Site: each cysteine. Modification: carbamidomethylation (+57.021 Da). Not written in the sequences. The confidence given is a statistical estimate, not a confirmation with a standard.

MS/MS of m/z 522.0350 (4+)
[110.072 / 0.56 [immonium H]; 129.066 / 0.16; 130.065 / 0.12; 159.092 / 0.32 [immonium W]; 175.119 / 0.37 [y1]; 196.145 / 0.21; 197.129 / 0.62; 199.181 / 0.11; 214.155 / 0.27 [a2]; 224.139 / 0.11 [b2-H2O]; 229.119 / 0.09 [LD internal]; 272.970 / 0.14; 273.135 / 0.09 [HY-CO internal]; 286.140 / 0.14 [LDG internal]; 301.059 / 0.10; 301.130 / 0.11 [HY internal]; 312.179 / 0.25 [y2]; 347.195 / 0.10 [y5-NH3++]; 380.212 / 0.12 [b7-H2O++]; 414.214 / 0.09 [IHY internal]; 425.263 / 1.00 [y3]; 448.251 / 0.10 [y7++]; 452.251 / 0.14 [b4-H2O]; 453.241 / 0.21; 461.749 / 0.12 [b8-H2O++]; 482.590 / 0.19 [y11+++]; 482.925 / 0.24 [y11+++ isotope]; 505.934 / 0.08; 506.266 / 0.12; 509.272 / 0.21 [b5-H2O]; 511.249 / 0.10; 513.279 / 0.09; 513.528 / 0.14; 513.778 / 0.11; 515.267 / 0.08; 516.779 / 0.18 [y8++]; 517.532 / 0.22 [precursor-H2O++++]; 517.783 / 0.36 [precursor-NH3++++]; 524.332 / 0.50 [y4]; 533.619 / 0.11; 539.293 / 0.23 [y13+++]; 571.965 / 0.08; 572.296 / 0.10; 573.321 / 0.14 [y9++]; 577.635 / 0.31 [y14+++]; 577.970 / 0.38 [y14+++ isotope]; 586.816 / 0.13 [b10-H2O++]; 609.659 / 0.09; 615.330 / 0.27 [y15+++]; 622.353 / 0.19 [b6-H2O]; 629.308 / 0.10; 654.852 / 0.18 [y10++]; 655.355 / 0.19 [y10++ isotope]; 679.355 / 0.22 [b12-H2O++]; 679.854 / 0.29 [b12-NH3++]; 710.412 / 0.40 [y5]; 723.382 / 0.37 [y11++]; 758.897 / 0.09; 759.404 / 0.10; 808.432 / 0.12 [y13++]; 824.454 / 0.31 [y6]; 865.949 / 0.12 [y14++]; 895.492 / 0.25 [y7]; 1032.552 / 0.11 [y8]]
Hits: {"QILDGIHYLHANWVLHR": "confident, 99%"}
Mods: none
Calculated monoisotopic mass: 2084.1068 Da
Mass error: +2.0 ppm
Matched intensity: 77%
Cleavages seen: 14 of 16
Measured neutral mass: 2084.111 Da

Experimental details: The sample analysed here came from Homo sapiens. Fragmentation | HCD.